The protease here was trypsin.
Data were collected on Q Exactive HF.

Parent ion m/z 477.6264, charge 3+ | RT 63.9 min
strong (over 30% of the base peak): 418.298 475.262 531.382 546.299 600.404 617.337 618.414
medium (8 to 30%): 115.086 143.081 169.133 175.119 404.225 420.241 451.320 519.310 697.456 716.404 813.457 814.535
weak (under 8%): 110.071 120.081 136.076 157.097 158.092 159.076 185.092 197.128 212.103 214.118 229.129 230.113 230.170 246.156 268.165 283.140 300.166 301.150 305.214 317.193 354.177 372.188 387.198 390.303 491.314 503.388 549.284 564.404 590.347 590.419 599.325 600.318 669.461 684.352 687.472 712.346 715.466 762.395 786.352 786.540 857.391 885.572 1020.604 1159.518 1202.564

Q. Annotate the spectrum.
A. 175.119 [y1 +R], 246.156 [y2 +A], 317.193 [y3 +A], 404.225 [y4 +S], 475.262 [y5 +A], 546.299 [y6 +A], 617.337 [y7 +A], 716.404 [y8 +V], 813.457 [y9 +P], 418.298 [b1 +(tmtpro)-L], 531.382 [b2 +L], 618.414 [b3 +S], 715.466 [b4 +P], 814.535 [b5 +V], 885.572 [b6 +A], 158.092 [y1-17], 229.129 [y2-17], 300.166 [y3-17], 387.198 [y4-17], 599.325 [y7-18], 600.404 [b3-18], 697.456 [b4-18], 390.303 [a1], 503.388 [a2], 590.419 [a3], 687.472 [a4], 786.540 [a5], 115.086 [internal AA-28], 143.081 [internal AA], 157.097 [internal SP-28], 159.076 [internal AS], 169.133 [internal PV-28], 185.092 [internal SP], 197.128 [internal PV], 212.103 [internal AAS-18], 214.118 [internal AAA], 230.113 [internal AAS], 268.165 [internal PVA], 301.150 [internal AAAS], 305.214 [cleaved tag]

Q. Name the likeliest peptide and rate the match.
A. (tmtpro)-LLSPVAAASAAR, probability 99%

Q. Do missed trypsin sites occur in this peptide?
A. The peptide contains none.

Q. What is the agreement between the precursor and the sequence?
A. We calculate m/z 477.6265, so the error is -0.3 ppm.

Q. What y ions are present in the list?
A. y1, y2, y3, y4, y5, y6, y7, y8 and y9.

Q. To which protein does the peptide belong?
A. Diacylglycerol lipase-alpha (Dagla, Q5YLM1), residues 742 to 753.